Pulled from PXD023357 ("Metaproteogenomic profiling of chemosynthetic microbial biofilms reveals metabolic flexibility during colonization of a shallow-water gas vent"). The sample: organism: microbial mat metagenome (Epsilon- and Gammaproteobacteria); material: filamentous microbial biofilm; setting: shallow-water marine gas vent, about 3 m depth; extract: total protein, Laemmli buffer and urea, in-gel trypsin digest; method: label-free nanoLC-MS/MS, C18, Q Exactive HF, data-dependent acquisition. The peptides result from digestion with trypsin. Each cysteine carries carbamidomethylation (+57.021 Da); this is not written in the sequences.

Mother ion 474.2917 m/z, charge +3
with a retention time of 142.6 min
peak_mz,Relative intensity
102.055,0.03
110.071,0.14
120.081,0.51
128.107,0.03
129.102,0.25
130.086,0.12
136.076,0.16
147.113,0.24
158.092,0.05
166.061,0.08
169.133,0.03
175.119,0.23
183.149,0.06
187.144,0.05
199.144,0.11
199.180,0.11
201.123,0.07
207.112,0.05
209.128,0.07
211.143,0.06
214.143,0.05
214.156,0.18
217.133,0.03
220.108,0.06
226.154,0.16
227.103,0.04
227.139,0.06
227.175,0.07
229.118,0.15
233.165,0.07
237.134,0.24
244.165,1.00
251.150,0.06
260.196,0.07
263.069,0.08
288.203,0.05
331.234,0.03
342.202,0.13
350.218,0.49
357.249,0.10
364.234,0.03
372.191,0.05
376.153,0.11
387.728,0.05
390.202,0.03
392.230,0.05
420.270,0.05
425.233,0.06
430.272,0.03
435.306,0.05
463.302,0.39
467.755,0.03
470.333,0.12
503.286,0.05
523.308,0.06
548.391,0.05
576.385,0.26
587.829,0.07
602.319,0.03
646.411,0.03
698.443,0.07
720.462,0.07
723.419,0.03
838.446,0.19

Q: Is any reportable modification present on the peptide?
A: Yes, specifically oxidation on M6.

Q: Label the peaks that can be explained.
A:
147.113  y1 +K
244.165  y2 +P
357.249  y3 +I
470.333  y4 +L
698.443  y6 +DL
237.134  b2 +VH
350.218  b3 +L
463.302  b4 +I
576.385  b5 +I
723.419  b6 +M(ox)
838.446  b7 +D
129.102  y1-H2O
130.086  y1-NH3
226.154  y2-H2O
227.139  y2-NH3
435.306  a4
548.391  a5
183.149  int IP-CO
199.180  int LI-CO
201.123  int DL-CO
211.143  int IP
227.175  int LI
229.118  int DL
251.150  int HL
263.069  int M(ox)D
342.202  int DLL
364.234  int HLI
376.153  int IM(ox)D
110.071  Imm-H

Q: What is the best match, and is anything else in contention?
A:
1. VHLIIM(ox)DLLIPK (prob. 99%)

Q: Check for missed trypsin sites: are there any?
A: None were missed.

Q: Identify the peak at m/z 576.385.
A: m/z 576.385 is labelled b5, which refers to the first 5 residues (VHLII), charge 1+.

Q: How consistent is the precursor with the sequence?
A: We calculate m/z 474.2914, so the error is +0.7 ppm.